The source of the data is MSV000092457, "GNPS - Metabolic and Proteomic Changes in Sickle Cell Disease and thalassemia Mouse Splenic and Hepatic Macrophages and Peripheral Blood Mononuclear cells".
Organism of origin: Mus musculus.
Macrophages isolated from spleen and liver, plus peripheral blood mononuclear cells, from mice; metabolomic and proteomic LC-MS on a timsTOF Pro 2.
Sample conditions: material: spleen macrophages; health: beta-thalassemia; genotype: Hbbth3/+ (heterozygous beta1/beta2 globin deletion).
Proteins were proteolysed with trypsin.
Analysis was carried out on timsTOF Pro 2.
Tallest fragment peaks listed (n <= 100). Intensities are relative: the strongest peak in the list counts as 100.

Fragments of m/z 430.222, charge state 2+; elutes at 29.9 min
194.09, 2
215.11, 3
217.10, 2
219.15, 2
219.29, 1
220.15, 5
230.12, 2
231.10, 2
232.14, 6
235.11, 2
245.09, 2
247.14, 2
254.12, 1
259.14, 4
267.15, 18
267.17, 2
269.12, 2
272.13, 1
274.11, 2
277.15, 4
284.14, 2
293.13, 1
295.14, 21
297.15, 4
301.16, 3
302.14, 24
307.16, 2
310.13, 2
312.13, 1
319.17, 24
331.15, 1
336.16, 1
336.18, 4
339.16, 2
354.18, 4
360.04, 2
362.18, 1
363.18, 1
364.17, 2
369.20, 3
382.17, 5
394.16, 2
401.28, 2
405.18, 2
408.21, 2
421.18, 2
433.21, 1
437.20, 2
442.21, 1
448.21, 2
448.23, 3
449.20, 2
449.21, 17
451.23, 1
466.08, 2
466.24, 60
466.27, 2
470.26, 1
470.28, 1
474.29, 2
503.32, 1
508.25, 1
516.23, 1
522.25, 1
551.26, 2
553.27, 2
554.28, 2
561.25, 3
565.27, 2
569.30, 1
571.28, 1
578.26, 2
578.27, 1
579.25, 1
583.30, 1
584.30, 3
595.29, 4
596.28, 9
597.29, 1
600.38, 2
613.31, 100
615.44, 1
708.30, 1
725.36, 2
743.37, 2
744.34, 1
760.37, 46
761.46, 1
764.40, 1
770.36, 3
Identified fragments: 613.31 y5, 466.24 y4, 760.37 y6, 302.14 y3-NH3, 319.17 y3, 295.14 internal-FF, 267.15 internal-FF-CO, 449.21 y4-NH3, 596.28 y5-NH3, 232.14 y2, 382.17 internal-FFS, 595.29 y5-H2O, 301.16 y3-H2O, 448.23 y4-H2O, 215.11 y2-NH3, 247.14 b2, 307.16 y5^2+, 219.15 a2, 442.21 internal-FFF
Best candidate: VFFFSGR
Posterior probability: 0.99
Elemental formula: C43H58N10O9 | Intensity explained: 73% | From protein: Matrix metalloproteinase-9 (Mmp9, P41245) | Residues: 597-603 | Taxon: Mus musculus